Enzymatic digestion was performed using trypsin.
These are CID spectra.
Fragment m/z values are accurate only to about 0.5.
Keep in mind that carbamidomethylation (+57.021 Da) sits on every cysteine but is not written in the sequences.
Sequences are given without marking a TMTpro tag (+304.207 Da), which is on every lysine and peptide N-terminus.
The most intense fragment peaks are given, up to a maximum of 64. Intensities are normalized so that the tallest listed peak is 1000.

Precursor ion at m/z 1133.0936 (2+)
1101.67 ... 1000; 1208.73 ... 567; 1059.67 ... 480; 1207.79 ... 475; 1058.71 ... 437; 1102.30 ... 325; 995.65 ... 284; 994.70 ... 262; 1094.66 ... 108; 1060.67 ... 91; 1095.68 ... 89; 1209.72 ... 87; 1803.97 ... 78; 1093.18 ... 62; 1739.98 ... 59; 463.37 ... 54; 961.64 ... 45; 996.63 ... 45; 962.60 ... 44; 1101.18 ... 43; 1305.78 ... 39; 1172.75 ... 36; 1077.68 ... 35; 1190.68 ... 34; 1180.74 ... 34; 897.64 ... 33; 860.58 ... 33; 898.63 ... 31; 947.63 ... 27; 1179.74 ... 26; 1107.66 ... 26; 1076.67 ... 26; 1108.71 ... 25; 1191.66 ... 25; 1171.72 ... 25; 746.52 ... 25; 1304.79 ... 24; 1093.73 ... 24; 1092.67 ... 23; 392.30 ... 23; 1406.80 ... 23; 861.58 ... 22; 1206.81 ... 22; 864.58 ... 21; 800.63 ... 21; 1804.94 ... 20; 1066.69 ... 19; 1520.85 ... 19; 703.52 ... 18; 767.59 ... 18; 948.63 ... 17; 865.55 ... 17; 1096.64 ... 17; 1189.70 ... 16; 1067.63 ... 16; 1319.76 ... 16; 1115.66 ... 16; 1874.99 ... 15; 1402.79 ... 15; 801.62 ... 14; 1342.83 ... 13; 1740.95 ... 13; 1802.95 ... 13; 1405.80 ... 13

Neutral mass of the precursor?
2264.173 Da, the result of (m/z minus 1.00728) times 2.

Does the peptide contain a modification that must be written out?
Yes. Modification entry: oxidation on M14.

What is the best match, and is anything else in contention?
SAPWNSFLPPPPPM(ox)PGPR [99%]

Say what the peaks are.
m/z 1207.79: b8
m/z 1058.71: y10
m/z 1094.66: b7
m/z 1095.68: b7 M+1
m/z 463.37: b2
m/z 961.64: y9
m/z 1077.68: b7-17
m/z 1190.68: b8-17
m/z 860.58: b5
m/z 947.63: b6
m/z 1179.74: a8
m/z 1076.67: b7-18
m/z 1191.66: b8-17 M+1
m/z 1171.72: y11
m/z 746.52: b4
m/z 1304.79: b9
m/z 392.30: b1
m/z 861.58: b5 M+1
m/z 864.58: y8
m/z 767.59: y7
m/z 948.63: b6 M+1
m/z 1189.70: b8-18

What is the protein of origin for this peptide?
Survival motor neuron protein (SMN1, Q16637), residues 187 to 204.